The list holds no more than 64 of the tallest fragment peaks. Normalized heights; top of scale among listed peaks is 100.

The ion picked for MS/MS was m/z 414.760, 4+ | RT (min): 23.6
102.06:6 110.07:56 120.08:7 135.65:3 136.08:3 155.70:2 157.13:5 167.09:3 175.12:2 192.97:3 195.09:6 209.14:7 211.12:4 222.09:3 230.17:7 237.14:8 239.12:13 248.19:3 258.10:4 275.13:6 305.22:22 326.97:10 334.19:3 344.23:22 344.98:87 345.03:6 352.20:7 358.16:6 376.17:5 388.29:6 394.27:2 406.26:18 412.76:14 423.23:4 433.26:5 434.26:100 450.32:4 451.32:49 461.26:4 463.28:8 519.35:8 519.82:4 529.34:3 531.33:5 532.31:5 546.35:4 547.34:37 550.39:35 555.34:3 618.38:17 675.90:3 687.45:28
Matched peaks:
| m/z | ion |
|---|---|
| 451.32 | y1 +K(+304.21) |
| 550.39 | y2 +V |
| 687.45 | y3 +H |
| 344.23 | y3(2+) |
| 412.76 | y4(2+) +H |
| 463.28 | y5(2+) +T |
| 519.82 | y6(2+) +I |
| 555.34 | y7(2+) +A |
| 434.26 | b1 +(+304.21)-E |
| 547.34 | b2 +I |
| 618.38 | b3 +A |
| 529.34 | b2-H2O |
| 406.26 | a1 |
| 519.35 | a2 |
| 209.14 | int(HV-CO) |
| 211.12 | int(TH-CO) |
| 237.14 | int(HV) |
| 239.12 | int(TH) |
| 275.13 | int(HH) |
| 334.19 | int(ITH-H2O) |
| 352.20 | int(ITH) |
| 358.16 | int(THH-H2O) |
| 376.17 | int(THH) |
| 423.23 | int(AITH) |
| 102.06 | Imm-E |
| 110.07 | Imm-H |
| 305.22 | tag ion |
Peptide call: (+304.21)-EIAITHHVK(+304.21)
How sure: near certain, 99%
PTMs: a TMTpro tag on the N-terminus and a TMTpro tag on K9
Elemental formula: C63[13C]14H128N16[15N]4O19
Calculated monoisotopic mass: 1655.0016 Da
Intensity explained: 72%
Backbone bonds with an ion: 8 of 8
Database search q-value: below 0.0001
Protein's organism: Mus musculus

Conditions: Sample species: Mus musculus. Sample details: material: medial prefrontal cortex. Proteins were subjected to digestion with trypsin. MS/MS acquired on Orbitrap Fusion Lumos.